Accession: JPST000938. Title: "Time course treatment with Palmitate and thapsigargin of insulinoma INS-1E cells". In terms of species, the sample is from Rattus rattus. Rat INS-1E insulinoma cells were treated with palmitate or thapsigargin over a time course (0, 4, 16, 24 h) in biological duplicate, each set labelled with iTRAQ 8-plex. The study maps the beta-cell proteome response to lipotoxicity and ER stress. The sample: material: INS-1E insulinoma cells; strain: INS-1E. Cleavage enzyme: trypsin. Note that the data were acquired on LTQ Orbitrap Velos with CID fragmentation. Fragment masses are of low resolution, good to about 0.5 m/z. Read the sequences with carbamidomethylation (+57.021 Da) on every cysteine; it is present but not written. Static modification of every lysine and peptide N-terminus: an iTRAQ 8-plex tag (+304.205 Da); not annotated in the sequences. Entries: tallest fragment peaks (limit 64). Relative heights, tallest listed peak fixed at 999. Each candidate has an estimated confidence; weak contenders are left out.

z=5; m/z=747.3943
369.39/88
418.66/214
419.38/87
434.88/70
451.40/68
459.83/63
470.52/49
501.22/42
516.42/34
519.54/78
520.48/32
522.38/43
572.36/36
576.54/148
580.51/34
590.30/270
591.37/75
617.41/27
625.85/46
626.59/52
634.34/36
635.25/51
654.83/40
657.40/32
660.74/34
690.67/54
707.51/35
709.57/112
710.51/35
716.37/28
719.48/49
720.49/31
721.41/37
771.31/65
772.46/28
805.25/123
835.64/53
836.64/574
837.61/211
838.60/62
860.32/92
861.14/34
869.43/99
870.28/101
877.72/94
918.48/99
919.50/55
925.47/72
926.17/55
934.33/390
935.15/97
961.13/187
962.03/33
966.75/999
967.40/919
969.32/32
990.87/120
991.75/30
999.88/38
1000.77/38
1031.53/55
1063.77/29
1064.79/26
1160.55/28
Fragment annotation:
369.39 → b4^2
451.40 → y1
519.54 → b2
520.48 → b2 13C
576.54 → y8^2
709.57 → a4
805.25 → y12^2
836.64 → b5
837.61 → b5 13C
869.43 → y13^2
877.72 → b13^2
934.33 → y14^2 or b14^2
966.75 → y23^3
990.87 → y15^2
Shortlist:
1. ITAFVPNDGCLNFIEENDEVLVAGFGRK	99%
Calculated mass: 3731.9443 Da; Precursor mass error: -2.4 ppm; Bonds covered: 8 of 27; Precursor neutral mass: 3731.935 Da; Stretches of unproven order: I1-T2, A3-F4, P6-F13, I14-E15, N17-V20, L21-R27